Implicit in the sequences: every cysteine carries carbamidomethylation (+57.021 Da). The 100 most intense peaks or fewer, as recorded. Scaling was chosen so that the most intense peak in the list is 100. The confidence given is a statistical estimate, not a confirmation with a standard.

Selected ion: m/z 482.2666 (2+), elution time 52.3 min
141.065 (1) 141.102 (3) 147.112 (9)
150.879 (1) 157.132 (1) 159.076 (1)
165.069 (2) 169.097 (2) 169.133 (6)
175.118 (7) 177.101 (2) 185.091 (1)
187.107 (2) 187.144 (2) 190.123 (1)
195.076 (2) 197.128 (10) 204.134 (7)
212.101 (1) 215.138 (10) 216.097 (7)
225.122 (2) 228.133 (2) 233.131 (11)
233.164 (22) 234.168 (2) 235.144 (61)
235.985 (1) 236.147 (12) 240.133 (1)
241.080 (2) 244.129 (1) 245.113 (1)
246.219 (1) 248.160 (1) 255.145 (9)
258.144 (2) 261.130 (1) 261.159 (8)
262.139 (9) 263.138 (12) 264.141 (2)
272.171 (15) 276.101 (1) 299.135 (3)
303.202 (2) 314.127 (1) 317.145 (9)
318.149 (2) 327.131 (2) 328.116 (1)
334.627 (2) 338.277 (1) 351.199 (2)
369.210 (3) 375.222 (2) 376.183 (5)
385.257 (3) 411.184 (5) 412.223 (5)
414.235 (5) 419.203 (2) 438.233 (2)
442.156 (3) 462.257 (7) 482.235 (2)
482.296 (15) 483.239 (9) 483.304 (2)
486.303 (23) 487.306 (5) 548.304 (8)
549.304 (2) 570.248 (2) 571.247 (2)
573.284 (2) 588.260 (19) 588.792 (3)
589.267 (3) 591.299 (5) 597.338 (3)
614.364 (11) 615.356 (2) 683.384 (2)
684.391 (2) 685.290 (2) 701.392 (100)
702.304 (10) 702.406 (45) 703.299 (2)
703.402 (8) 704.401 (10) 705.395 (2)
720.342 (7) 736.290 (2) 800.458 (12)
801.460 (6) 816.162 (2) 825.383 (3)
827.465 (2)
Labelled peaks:
175.118: y1
272.171: y2
385.257: y3
486.303: y4
614.364: y5
701.392: y6
351.199: y6++
800.458: y7
263.138: b2
255.145: y2-NH3
597.338: y5-NH3
683.384: y6-H2O
235.144: a2
169.097: int(VS-H2O)
187.107: int(VS)
187.144: int(TI-CO)
197.128: int(TI-H2O)
215.138: int(TI)
216.097: int(SQ)
299.135: int(SQT-H2O)
317.145: int(SQT)
236.147: a2 13C
264.141: b2 13C
318.149: int(SQT) 13C
487.306: y4 13C
801.460: y7 13C
Best hit: YVSQTIPR
Estimated probability: 0.99
PTMs: none | Calculated mass: 962.5185 Da | Precursor mass error: +0.1 ppm | Intensity explained: 50% | Bond coverage: 7 of 7 | Protein match: Probable chemoreceptor glutamine deamidase CheD (cheD, Q6MJE9) | Position in protein: 63-70 | Organism: Bdellovibrio bacteriovorus | Order taken from the database: none
Likely also present: ELEESIDK, charge 2, m/z 481.74; its peaks: y1 147.112, y2 262.139, y3 375.222, y4 462.257, y5 591.299, y6 720.342

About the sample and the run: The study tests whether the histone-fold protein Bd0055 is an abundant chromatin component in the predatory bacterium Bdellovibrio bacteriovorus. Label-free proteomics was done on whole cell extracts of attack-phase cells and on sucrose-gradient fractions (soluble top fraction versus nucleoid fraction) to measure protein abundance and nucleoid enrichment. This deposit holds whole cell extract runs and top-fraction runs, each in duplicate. Digest: trypsin. How were the ions fragmented? By HCD.